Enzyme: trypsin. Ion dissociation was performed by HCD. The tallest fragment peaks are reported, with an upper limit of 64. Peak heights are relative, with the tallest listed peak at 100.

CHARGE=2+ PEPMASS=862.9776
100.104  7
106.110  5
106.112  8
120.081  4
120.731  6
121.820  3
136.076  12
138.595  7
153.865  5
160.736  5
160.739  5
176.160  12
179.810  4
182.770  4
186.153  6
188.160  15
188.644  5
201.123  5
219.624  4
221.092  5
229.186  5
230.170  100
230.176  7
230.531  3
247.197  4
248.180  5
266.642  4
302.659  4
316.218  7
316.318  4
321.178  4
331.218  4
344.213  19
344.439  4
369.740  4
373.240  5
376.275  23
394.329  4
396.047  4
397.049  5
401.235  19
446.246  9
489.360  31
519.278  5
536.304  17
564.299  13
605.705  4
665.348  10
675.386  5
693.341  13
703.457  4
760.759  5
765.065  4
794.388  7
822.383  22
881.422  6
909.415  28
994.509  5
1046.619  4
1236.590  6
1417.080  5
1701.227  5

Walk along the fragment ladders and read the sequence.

From precursor m/z 862.9776 and charge 2+, the neutral mass comes to 1723.941 Da.

y ions in order from the C-terminus, measured from water plus a proton (19.018):
y1 376.275: +357.257 = K(+229.16)
y2 489.360: +113.085 = L/I
y4 703.457: +214.097 = a gap (could be D + V, in either order)
From the final y ion to the full peptide (MH+): 1021.49 = an open gap

Stepping through the b ions from the N-terminus, beginning from a proton (1.007):
b1 344.213: +343.206 = N with the terminal +229.16
b2 401.235: +57.022 = G
b3 564.299: +163.064 = Y
b4 693.341: +129.042 = E
b5 822.383: +129.042 = E
b6 909.415: +87.032 = S
b(n) 1236.590: +327.175 = an open gap
Delta (MH+ - H2O - last b): 470.35 = a gap (could be K(+229.16) + L/I, in either order)

The complement of y 703.457 lies 113.08 from b 909.415: L/I

Reading, N- to C-terminus: [TMT6plex]-NGYEESL(214.097 Da)LK[TMT6plex] (unresolved stretches are given as masses). I and L are not distinguished.

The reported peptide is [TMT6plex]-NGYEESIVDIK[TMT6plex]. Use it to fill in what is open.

214.097: VD, 214.095 by calculation
Total: 1723.940 Da calculated, 1723.941 Da from the precursor.

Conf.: very strong, 99%
Matched peaks: 136.076 immonium Y | 230.170 intact tag | 316.218 a(1) | 344.213 b(1) | 373.240 a(2) | 376.275 y(1) | 401.235 b(2) | 489.360 y(2) | 536.304 a(3) | 564.299 b(3) | 665.348 a(4) | 693.341 b(4) | 703.457 y(4) | 794.388 a(5) | 822.383 b(5) | 881.422 a(6) | 909.415 b(6) | 1236.590 b(9)